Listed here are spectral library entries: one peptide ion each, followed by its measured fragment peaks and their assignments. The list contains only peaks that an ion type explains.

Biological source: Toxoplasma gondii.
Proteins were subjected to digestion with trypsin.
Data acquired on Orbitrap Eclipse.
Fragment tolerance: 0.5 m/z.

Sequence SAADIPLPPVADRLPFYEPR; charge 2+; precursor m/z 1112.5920
175.0 3 y_1
254.1 3 y_2-H2O
272.1 27 y_2
345.2 10 b_4
458.3 5 b_5
537.3 6 b_6-H2O
555.5 5 b_6
668.4 3 b_7
778.9 7 y_13^2+
808.3 4 y_6
884.2 16 y_15^2+
921.7 5 y_7
940.8 100 y_16^2+
1032.8 3 b_11
1077.7 8 y_8
1078.7 4 y_8 M+1
1103.9 9 p-H2O^2+
1303.9 4 b_13
1459.9 3 y_12
1497.1 3 b_15-NH3
1540.0 10 y_13-NH3
1540.9 5 y_13-NH3 M+1
1750.1 6 y_15-NH3
1953.2 10 b_18
1954.2 3 b_18 M+1
Conf.: very strong

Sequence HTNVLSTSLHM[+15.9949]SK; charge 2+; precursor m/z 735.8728
147.1 7 y_1
211.2 9 a_2
234.2 11 y_2
239.2 57 b_2
353.2 7 b_3
381.3 20 y_3
424.3 10 a_4
452.3 28 b_4
518.3 14 y_4
545.9 23 b_10^2+
565.4 17 b_5
619.5 14 b_11^2+
663.1 15 b_12^2+
667.6 9 y_12^2+
718.5 33 y_6
719.5 11 y_6 M+1
727.1 100 p-H2O^2+
819.5 7 y_7
906.6 22 y_8
907.6 9 y_8 M+1
935.6 10 b_9-H2O
953.6 7 b_9
1019.7 17 y_9
1020.6 8 y_9 M+1
1118.7 9 y_10
1232.8 18 y_11
1233.8 12 y_11 M+1
1333.8 12 y_12
Conf.: very strong

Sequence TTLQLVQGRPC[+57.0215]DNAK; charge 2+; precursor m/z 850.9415
129.1 32 y_1-H2O
147.1 24 y_1
175.1 27 a_2
185.1 27 b_2-H2O
203.1 41 b_2
218.1 16 y_2
298.2 53 b_3-H2O
332.3 37 y_3
426.3 19 b_4-H2O
444.3 44 b_4
529.4 16 a_5
539.4 23 b_5-H2O
557.4 35 b_5
558.3 15 b_5 M+1
629.6 22 y_11^2+
685.5 20 b_12^2+
693.6 35 y_12^2+
704.4 42 y_6
705.4 20 y_6 M+1
750.2 54 y_13^2+
800.7 21 y_14^2+
842.3 44 p-H2O^2+
900.5 27 y_8-NH3
917.5 71 y_8
918.5 41 y_8 M+1
997.7 28 b_9
998.6 22 b_9 M+1
1027.6 18 y_9-H2O
1045.6 92 y_9
1046.5 60 y_9 M+1
1127.7 18 y_10-NH3
1144.7 100 y_10
1240.8 17 y_11-NH3
1257.8 72 y_11
1258.7 55 y_11 M+1
1369.8 34 b_12
1370.8 27 b_12 M+1
1385.9 29 y_12
1386.8 27 y_12 M+1
Conf.: very strong

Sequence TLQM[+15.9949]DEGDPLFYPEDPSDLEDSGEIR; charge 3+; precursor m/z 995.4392
120.2 42 imm(F)
136.1 38 imm(Y)
175.2 12 y_1
288.3 14 y_2
502.5 23 b_9^2+
561.3 31 y_5
609.5 21 y_11^2+
676.4 20 y_6
771.0 15 y_14-H2O^2+
780.1 100 y_14^2+
805.5 29 y_7
806.5 19 y_7 M+1
861.7 41 y_15^2+
888.5 13 b_8-H2O
906.4 35 b_8
918.6 21 y_8
919.5 11 y_8 M+1
1033.6 12 y_9
1116.6 32 b_10
1117.6 24 b_10 M+1
1120.6 14 y_10
1217.7 82 y_11
1218.7 55 y_11 M+1
1263.7 12 b_11
1264.6 10 b_11 M+1
1332.7 20 y_12
1333.8 13 y_12 M+1
1558.8 47 y_14
1559.8 40 y_14 M+1
Conf.: very strong

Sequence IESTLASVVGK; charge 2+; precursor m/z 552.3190
129.1 12 y_1-H2O
147.2 9 y_1
204.1 18 y_2
215.2 68 a_2
243.1 66 b_2
285.2 11 y_3-H2O
303.3 14 y_3
312.2 12 b_3-H2O
413.3 10 b_4-H2O
489.4 17 y_5
560.4 33 y_6
673.5 23 y_7
774.6 11 y_8
843.6 8 y_9-H2O
861.6 100 y_9
862.6 36 y_9 M+1
990.7 36 y_10
991.7 21 y_10 M+1
Conf.: very strong